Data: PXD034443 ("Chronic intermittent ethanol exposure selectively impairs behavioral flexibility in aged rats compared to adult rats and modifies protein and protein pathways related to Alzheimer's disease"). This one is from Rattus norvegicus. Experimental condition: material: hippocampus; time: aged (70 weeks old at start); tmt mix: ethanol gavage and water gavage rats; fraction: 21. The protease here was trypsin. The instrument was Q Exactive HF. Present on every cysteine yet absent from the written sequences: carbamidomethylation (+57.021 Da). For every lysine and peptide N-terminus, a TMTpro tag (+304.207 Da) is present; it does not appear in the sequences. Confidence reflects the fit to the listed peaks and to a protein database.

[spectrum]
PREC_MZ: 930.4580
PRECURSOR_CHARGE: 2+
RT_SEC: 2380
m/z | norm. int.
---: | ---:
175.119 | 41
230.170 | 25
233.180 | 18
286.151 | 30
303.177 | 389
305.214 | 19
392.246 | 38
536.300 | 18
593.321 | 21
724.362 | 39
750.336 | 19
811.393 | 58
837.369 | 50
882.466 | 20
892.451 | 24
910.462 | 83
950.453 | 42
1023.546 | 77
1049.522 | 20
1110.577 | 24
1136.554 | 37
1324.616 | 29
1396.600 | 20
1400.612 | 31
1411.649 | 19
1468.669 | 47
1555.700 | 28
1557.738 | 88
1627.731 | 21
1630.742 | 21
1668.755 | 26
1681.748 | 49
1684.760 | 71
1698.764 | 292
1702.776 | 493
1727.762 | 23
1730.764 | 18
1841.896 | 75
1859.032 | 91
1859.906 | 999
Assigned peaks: 175.119 (y1); 286.151 (y2-NH3); 303.177 (y2); 305.214 (whole tag); 392.246 (b1); 536.300 (b3); 593.321 (b4); 724.362 (b5); 750.336 (y7); 811.393 (b6); 837.369 (y8); 882.466 (a7); 892.451 (b7-H2O); 910.462 (b7); 950.453 (y9); 1023.546 (b8); 1049.522 (y10); 1110.577 (b9); 1136.554 (y11); 1324.616 (y13); 1411.649 (y14); 1468.669 (y15); 1557.738 (b14); 1668.755 (b15-NH3); 1859.906 (prec)
Rank 1: SGSGMSVISSSSADQR
Probability: 99%
Chemical formula: C67[13C]7H127N21[15N]2O30S
Mass error: -0.1 ppm
Share of listed intensity explained: 64%
Cleavages seen: 11 of 15
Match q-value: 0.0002
From protein: Intersectin-1 (Itsn1, Q9WVE9)
Position in protein: 313-328
Observed mass: 1858.901 Da